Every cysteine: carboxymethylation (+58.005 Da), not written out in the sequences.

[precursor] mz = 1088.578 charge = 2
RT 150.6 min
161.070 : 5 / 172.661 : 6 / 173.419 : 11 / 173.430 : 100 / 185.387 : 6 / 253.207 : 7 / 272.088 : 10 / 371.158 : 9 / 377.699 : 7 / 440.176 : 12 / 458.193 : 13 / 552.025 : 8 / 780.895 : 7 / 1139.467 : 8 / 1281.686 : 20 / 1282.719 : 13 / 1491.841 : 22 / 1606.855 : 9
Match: [+27.9949]-NEVSLNPLPLATEEGNPLLK
Confidence: 0.35
Could also be: none in contention
Fragment ions:
  272.09 b2
  371.16 b3
  440.18 b4-H2O
  458.19 b4
  1281.69 y12
  1491.84 y14

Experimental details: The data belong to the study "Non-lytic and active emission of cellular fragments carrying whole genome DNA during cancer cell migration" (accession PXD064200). The sample originates from Mus musculus. The proteins had been digested by trypsin. Which instrument? Orbitrap Fusion.